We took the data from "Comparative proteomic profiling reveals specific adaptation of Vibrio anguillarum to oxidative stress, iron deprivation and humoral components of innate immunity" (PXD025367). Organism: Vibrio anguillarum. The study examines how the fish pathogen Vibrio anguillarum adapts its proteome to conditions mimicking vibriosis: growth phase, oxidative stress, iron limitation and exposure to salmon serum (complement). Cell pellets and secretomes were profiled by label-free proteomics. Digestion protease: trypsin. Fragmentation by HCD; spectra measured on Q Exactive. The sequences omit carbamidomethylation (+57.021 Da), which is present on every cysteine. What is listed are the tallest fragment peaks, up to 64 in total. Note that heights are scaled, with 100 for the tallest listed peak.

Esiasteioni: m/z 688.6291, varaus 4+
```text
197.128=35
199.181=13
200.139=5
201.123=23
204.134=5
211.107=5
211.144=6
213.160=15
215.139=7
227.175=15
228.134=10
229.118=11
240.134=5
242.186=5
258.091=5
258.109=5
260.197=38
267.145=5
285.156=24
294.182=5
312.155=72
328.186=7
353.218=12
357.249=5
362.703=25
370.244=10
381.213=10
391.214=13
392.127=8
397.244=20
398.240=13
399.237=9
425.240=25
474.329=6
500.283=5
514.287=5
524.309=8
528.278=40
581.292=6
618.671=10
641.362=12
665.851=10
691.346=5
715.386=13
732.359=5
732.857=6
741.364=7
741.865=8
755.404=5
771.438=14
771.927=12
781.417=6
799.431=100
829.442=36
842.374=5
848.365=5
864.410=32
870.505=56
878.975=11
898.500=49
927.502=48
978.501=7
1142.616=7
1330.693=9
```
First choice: RIEELTGVPVDIVSTGPDRNETIIK
Probability: 0.99
PTMs: none
Formula: C119H203N33O41
Bonds covered: 13 of 24
Species: Vibrio anguillarum
Measured neutral mass: 2750.487 Da
Order not fixed by the main ion series: R1-E3, T6-G7, S14-T15, G16-E21, T22-I23, I24-K25
Fragment ions:
197.128 internal-VP
199.181 internal-II-CO
201.123 internal-DI-CO
213.160 internal-IV
215.139 internal-LT
227.175 internal-II
229.118 internal-DI
242.186 y2-H2O
260.197 y2
312.155 internal-PVD
328.186 internal-VDI
353.218 internal-GVPV
362.703 b6-H2O++
391.214 b7-H2O++
399.237 b3
425.240 internal-PVDI
474.329 y4
500.283 a4
524.309 internal-PVDIV
528.278 b4
618.671 y17+++
641.362 b5
665.851 y12++
715.386 y13++
771.438 a7
771.927 y14++
781.417 b7-H2O
799.431 b7
829.442 y15++
870.505 a8
878.975 y16++
898.500 b8
927.502 y17++
1142.616 y10
1330.693 y12